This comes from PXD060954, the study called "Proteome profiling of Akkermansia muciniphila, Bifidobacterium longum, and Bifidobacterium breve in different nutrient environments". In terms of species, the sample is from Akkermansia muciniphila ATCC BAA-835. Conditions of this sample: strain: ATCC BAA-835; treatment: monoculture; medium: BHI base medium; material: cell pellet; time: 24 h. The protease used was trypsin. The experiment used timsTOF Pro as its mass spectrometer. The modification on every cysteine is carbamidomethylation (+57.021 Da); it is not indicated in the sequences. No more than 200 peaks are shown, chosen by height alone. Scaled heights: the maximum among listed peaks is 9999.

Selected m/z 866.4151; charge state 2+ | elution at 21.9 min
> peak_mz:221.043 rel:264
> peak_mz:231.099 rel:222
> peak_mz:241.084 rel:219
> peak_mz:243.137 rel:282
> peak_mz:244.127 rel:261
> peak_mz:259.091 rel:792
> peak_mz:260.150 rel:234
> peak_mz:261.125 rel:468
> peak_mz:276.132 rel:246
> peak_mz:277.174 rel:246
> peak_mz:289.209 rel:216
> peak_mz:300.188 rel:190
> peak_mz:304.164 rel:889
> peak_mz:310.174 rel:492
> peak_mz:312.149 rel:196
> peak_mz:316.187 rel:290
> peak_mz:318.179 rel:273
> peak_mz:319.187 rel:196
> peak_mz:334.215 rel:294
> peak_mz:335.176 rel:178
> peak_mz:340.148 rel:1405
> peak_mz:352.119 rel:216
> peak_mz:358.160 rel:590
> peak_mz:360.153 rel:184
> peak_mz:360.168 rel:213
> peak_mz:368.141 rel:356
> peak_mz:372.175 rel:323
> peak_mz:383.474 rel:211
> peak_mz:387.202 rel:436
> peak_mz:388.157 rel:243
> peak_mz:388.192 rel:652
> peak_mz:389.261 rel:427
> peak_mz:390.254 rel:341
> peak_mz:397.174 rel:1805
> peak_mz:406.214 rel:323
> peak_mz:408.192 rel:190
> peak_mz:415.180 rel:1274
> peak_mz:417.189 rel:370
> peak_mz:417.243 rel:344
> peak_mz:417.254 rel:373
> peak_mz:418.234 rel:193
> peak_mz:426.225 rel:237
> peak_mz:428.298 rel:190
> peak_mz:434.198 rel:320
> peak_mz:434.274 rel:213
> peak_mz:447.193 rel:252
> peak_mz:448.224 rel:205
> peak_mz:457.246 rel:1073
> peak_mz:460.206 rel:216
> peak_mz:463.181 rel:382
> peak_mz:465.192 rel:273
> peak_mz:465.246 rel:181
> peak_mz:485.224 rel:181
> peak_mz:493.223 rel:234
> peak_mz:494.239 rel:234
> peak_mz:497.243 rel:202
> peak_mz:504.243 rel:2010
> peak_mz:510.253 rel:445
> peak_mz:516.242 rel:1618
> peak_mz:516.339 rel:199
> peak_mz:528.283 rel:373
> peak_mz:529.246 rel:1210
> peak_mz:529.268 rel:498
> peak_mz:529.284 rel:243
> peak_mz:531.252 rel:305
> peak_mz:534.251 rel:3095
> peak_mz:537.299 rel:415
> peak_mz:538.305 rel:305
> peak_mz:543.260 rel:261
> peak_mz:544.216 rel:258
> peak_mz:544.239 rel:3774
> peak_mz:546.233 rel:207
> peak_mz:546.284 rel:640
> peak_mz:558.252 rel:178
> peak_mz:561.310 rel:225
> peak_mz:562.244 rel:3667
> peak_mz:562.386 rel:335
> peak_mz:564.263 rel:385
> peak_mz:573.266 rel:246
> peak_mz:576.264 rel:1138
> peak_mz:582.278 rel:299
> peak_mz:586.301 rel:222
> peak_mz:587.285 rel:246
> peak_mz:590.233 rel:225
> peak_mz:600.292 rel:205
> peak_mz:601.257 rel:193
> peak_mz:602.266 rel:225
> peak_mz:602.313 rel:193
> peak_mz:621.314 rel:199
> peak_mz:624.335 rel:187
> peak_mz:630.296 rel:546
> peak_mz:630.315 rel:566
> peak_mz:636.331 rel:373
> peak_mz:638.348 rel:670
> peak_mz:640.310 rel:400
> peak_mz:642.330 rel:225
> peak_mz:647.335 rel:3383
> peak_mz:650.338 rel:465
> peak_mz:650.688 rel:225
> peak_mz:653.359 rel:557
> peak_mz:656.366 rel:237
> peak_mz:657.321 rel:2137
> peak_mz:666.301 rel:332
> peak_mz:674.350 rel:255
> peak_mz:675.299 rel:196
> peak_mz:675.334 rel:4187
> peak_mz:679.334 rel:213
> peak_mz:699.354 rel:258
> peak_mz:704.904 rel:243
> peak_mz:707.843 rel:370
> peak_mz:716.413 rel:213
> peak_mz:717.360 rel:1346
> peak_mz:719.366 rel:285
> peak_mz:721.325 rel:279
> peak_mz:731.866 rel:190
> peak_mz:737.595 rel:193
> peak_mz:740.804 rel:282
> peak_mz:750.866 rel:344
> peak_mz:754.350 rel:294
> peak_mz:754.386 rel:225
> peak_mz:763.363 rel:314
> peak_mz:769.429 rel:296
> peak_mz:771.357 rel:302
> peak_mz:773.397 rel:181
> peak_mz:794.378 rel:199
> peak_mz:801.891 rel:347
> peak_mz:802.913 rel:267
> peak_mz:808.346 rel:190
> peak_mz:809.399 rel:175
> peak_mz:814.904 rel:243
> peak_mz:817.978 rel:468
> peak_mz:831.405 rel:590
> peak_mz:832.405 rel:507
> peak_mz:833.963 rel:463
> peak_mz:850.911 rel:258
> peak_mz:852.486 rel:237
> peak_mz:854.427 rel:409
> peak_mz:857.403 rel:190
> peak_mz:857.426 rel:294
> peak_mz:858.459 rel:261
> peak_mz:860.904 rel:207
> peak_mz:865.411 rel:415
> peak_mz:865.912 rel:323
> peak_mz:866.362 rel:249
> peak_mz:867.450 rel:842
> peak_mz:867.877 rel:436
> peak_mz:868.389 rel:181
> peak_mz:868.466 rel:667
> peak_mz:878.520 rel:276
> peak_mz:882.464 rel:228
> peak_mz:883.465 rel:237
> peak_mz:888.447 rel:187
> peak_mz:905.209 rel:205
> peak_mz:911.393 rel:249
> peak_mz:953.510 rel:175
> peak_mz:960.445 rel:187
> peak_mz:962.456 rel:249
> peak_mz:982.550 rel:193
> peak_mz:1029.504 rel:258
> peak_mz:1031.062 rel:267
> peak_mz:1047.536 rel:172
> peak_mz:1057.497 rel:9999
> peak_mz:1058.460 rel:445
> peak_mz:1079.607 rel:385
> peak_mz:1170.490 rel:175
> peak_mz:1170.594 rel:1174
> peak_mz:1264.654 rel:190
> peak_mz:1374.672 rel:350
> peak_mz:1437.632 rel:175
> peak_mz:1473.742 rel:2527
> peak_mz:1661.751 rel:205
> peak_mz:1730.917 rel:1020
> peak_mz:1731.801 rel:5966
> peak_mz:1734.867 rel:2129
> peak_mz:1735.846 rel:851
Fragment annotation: 310.174 (y2 +YK); 457.246 (y3 +F); 717.360 (y5 +PY); 831.405 (y6 +N); 960.445 (y7 +E); 1057.497 (y8 +P); 529.246 (y8²⁺); 1170.594 (y9 +L); 1374.672 (y11 +GF); 1473.742 (y12 +V); 801.891 (y13²⁺ +E); 259.091 (b2 +EE); 358.160 (b3 +V); 415.180 (b4 +G); 562.244 (b5 +F); 675.334 (b6 +L); 679.334 (y11-NH3²⁺); 241.084 (b2-H2O); 340.148 (b3-H2O); 397.174 (b4-H2O); 544.239 (b5-H2O); 657.321 (b6-H2O); 754.386 (b7-H2O); 231.099 (a2); 534.251 (a5); 647.335 (a6); 857.426 (precursor-H2O²⁺); 261.125 (internal PY); 304.164 (internal VGF); 318.179 (internal GFL); 408.192 (internal PYF); 601.257 (internal PENPY); 832.405 (y6+i)
Plausible peptides:
- EEVGFLPENPYFYK (confidence 99%)
Modified residues: none
Chemical formula: C84H114N16O24
Calculated monoisotopic mass: 1730.8192 Da
From protein: ABC transporter related (Amuc_1760, B2UMM2)
Species: Akkermansia muciniphila
Observed mass: 1730.816 Da